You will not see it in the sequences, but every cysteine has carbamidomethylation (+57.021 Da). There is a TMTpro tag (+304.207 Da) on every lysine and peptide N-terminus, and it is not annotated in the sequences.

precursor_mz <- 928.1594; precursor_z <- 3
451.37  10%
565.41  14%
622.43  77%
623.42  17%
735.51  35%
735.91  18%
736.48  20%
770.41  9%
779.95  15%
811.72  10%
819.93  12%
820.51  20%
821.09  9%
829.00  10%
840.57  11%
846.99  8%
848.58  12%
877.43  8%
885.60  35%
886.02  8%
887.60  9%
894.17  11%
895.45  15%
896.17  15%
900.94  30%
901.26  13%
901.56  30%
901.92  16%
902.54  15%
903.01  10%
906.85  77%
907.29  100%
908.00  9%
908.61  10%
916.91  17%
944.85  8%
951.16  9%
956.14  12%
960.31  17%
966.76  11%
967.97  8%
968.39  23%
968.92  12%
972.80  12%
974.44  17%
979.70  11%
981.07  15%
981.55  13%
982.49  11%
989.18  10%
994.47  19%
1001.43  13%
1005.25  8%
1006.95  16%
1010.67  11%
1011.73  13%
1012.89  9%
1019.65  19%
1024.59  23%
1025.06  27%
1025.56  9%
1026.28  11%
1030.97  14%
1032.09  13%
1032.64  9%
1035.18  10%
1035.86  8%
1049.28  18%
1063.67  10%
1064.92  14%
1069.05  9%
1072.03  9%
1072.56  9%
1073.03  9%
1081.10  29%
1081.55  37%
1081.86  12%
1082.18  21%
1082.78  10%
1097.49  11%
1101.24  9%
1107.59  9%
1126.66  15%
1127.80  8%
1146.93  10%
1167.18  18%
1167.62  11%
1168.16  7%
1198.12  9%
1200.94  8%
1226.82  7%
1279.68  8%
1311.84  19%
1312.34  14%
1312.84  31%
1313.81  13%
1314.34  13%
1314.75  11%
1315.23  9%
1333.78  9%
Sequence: QTWTVQNNGHSVM(ox)MLLGNK - moderate, 75%; else QTWTVQNNGHSVMM(ox)LLGNK - very low, 20%
The doubt is over which residue is modified.
Measured neutral mass: 2781.456 Da
Ions assigned under the best match: {"y1": 451.37, "y2": 565.41, "y3": 622.43, "y3 isotope": 623.42, "y4": 735.51, "b10++": 735.91, "b12++": 829.00, "y5": 848.58, "y6": 979.70, "y15++": 981.55, "b15++": 1024.59, "b16++": 1081.10, "y7": 1126.66, "y7 isotope": 1127.80, "y9": 1312.84, "y9 isotope": 1313.81, "b9": 1333.78}

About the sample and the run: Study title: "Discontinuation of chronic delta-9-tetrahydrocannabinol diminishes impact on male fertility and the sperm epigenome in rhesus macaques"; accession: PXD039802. Sample species: Macaca mulatta. Proteolysis: trypsin. The experiment used Orbitrap Fusion as its mass spectrometer. MS2 resolution: low (0.5 m/z tolerance).